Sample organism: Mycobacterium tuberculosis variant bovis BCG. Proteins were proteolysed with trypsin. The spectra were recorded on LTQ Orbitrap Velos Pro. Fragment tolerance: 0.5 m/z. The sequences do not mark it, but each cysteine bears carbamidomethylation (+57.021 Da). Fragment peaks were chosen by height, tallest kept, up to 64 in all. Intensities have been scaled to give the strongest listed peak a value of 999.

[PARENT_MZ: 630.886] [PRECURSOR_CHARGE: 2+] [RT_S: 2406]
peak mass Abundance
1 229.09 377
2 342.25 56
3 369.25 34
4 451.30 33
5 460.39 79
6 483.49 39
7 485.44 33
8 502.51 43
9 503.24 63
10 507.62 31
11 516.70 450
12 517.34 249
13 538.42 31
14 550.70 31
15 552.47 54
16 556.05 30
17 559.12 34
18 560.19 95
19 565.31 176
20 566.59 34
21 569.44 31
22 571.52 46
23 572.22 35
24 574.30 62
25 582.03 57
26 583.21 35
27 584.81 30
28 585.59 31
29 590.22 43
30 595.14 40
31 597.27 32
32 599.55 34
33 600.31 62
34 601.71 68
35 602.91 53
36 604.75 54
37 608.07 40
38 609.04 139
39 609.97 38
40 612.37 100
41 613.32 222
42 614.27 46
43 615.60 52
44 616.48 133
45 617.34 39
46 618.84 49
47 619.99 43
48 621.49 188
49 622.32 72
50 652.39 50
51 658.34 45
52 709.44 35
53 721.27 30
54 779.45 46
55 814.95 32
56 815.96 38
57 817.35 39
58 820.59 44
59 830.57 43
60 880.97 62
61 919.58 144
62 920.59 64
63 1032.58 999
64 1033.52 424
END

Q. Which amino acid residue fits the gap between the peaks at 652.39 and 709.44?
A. That is a gap of 57.05, so it matches glycine (G) (residue mass 57.02).

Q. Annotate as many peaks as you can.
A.
b10 1032.58
b10^2+ 516.70
b10 isotope 1033.52
y2 229.09
b11^2+ 565.31
b9 919.58
b9 isotope 920.59
y3 342.25
y5 552.47
b6 652.39
y8 779.45
b7 709.44

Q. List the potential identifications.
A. RLPDGLGPLLPL (99%)

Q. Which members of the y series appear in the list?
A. y2, y3, y5 and y8.